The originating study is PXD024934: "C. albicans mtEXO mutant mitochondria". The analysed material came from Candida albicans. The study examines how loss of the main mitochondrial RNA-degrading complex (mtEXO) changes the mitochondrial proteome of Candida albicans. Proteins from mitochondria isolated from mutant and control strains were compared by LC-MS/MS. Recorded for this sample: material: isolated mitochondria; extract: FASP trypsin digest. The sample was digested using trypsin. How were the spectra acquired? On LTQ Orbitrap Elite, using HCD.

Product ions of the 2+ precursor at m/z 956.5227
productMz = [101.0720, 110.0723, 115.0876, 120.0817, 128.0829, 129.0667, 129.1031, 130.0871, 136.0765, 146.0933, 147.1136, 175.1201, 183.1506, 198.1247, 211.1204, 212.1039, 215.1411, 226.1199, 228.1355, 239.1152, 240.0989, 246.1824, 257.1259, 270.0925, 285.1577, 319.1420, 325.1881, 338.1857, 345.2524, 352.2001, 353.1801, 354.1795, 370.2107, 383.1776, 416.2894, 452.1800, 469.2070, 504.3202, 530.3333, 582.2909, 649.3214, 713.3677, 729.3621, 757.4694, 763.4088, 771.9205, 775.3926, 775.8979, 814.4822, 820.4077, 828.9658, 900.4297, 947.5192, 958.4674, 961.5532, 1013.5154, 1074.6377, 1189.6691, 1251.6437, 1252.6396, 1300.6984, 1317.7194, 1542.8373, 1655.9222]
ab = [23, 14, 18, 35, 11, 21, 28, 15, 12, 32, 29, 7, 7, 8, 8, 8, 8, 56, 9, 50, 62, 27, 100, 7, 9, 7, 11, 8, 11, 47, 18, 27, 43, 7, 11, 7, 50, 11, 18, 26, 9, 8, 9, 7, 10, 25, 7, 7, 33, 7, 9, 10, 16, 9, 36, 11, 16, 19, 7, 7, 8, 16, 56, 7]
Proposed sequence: QQLPQQDIFGNINAVVK
ID confidence: near certain
Modifications: none
Formula: C85H138N24O26
Intensity explained: 77%
Bond coverage: 12 of 16
Protein: Coatomer subunit alpha (CAALFM_C301720CA, A0A1D8PJB0)
Taxon: Candida albicans
What each peak is:
* 101.0720 = a(1)
* 120.0817 = F immonium
* 129.1031 = y(1)-H2O
* 130.0871 = y(1)-NH3
* 147.1136 = y(1)
* 198.1247 = int PQ-CO
* 226.1199 = int PQ
* 228.1355 = int NI
* 239.1152 = b(2)-H2O
* 240.0989 = b(2)-NH3
* 246.1824 = y(2)
* 257.1259 = b(2)
* 285.1577 = int GNI
* 319.1420 = int FGN
* 345.2524 = y(3)
* 352.2001 = b(3)-H2O
* 353.1801 = b(3)-NH3
* 354.1795 = int PQQ
* 370.2107 = b(3)
* 416.2894 = y(4)
* 469.2070 = int PQQD
* 530.3333 = y(5)
* 582.2909 = int PQQDI
* 729.3621 = int PQQDIF
* 763.4088 = y(14)-NH3++
* 771.9205 = y(14)++
* 814.4822 = y(8)
* 820.4077 = b(7)-H2O
* 947.5192 = precursor-H2O++
* 961.5532 = y(9)
* 1074.6377 = y(10)
* 1189.6691 = y(11)
* 1300.6984 = y(12)-NH3
* 1317.7194 = y(12)
* 1542.8373 = y(14)
* 1655.9222 = y(15)